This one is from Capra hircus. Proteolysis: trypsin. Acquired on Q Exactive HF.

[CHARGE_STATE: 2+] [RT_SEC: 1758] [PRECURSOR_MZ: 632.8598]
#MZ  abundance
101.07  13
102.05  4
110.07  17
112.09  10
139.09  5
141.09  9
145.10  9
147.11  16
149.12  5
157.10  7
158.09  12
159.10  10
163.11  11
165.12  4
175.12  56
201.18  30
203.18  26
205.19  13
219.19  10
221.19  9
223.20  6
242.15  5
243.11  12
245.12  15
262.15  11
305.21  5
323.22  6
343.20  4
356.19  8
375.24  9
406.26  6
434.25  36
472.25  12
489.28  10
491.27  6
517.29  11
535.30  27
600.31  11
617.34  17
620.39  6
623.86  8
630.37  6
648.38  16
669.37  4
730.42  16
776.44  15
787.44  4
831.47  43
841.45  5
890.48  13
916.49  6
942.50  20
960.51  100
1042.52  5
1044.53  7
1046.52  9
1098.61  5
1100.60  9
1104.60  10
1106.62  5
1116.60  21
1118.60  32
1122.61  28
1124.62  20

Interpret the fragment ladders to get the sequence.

The 2+ precursor ion, m/z 632.8598, has neutral mass 1263.705 Da.

Here is the y series, read from the C-terminus and starting from water plus a proton (19.018):
y1 175.12: +156.10 = R
y2 262.15: +87.03 = S
y3 375.24: +113.09 = L/I
y4 489.28: +114.04 = N
y5 617.34: +128.06 = Q
y6 730.42: +113.08 = L/I
y7 831.47: +101.05 = T
Taking the last y ion from MH+ leaves 433.24 = E with the terminal +304.21

b ladder (N-terminus first), start = proton (1.007):
b1 434.25: +433.24 = E with the terminal +304.21
b2 535.30: +101.05 = T
b3 648.38: +113.08 = L/I
b4 776.44: +128.06 = Q
b5 890.48: +114.04 = N
The last b ion falls 356.22 short of MH+ minus water, which corresponds to a stretch of undetermined residues

It matches [+304.2054]-ETIQNLSR, which is 1263.709 Da by calculation. The steps do not tell L from I, so the letters chosen there are not shown by the ladders.

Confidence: 99%
Matched peaks: 175.12 [y1], 262.15 [y2], 375.24 [y3], 489.28 [y4], 617.34 [y5], 730.42 [y6], 831.47 [y7], 434.25 [b1], 535.30 [b2], 648.38 [b3], 776.44 [b4], 890.48 [b5], 158.09 [y1-NH3], 245.12 [y2-NH3], 472.25 [y4-NH3], 600.31 [y5-NH3], 517.29 [b2-H2O], 630.37 [b3-H2O], 406.26 [a1], 620.39 [a3], 623.86 [prec-H2O++], 343.20 [internal TIQ], 356.19 [internal IQN], 101.07 [immonium Q], 102.05 [immonium E], 112.09 [immonium R-NH3]